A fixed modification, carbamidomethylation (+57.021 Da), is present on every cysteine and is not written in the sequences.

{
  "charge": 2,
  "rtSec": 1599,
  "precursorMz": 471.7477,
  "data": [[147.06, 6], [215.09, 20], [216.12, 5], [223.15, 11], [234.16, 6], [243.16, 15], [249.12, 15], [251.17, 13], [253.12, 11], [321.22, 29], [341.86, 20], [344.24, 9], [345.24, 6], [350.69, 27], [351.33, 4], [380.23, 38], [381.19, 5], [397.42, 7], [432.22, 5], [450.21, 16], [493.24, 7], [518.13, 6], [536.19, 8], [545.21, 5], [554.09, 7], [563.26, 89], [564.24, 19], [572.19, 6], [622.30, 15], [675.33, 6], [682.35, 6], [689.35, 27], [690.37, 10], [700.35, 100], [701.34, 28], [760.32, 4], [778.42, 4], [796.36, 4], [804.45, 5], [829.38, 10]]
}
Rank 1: LEHIESSK (99%)
Modifications: none; Formula: C40H67N11O15; Calculated mass: 941.4818 Da; Precursor mass error: -1.0 ppm; Matched intensity: 75%; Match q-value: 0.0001
Annotated peaks:
700.35: y(6)
563.26: y(5)
380.23: b(3)
321.22: y(3)
701.34: y(6) M+1
350.69: y(6) 2+
215.09: a(2)
341.86: y(6)-H2O 2+
564.24: y(5) M+1
450.21: y(4)
243.16: b(2)
622.30: b(5)
829.38: y(7)
493.24: b(4)
682.35: y(6)-H2O
147.06: y(1)
234.16: y(2)
545.21: y(5)-H2O
381.19: b(3) M+1
432.22: y(4)-H2O
778.42: b(7)-H2O
796.36: b(7)

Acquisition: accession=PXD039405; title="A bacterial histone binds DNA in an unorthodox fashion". Sample conditions: organism: Bdellovibrio bacteriovorus; material: cells; extract: sucrose gradient top fraction (soluble cytosolic proteins); method: LTQ Orbitrap Velos, CID, 120 min stepped gradient. The proteins underwent trypsin digestion. Fragmentation = CID. Fragment m/z values are accurate only to about 0.5.